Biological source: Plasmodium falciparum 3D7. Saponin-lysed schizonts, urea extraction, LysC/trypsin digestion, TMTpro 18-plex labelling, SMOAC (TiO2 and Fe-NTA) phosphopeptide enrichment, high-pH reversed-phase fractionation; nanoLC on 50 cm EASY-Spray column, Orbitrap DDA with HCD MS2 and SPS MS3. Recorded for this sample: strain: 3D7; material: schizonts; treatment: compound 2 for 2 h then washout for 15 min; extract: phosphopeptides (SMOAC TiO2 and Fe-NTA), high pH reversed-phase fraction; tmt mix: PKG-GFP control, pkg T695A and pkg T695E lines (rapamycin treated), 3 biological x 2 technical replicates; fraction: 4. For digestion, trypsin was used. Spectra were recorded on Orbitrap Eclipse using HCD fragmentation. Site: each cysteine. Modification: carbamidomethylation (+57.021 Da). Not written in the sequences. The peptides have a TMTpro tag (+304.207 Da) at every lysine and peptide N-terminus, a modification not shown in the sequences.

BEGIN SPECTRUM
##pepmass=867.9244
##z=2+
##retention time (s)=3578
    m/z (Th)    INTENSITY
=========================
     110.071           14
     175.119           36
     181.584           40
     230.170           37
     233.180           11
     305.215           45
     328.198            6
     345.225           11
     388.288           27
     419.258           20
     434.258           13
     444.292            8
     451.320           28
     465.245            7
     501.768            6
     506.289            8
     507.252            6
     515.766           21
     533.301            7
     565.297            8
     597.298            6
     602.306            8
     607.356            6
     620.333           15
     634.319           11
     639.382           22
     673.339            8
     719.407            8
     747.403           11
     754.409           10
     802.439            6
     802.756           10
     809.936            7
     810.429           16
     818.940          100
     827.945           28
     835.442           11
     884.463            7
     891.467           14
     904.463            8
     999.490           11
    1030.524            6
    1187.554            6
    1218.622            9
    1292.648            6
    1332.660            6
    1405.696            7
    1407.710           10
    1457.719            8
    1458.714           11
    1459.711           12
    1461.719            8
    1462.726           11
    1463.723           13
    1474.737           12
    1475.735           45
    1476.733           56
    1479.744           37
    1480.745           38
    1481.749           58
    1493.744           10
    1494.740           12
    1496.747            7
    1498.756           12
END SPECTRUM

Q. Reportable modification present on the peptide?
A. Yes. Modification list: phosphorylation on S5.

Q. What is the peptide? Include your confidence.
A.
#1 NSNLS[Phospho]NNYVAVR | 99%

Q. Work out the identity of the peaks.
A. y1 at 175.119; whole tag at 305.215; y3-NH3 at 328.198; y3 at 345.225; b1 at 419.258; y4 at 444.292; b2 at 506.289; y5 at 607.356; b3 at 620.333; b5-H3PO4 at 802.439; prec-H3PO4²⁺ at 818.940; y7 at 835.442; y8-H3PO4 at 904.463; b7-H3PO4 at 1030.524; y11-H3PO4 at 1218.622; b9-H3PO4 at 1292.648

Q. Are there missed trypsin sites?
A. No missed cleavages.

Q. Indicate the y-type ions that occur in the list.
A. y1, y3, y4, y5 and y7.

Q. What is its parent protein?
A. Protein serine/threonine kinase-1 (PF3D7_1445400, Q8IL19), residues 435 to 446.

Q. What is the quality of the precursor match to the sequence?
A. Compared with the calculated m/z (867.9284), the error amounts to -4.6 ppm.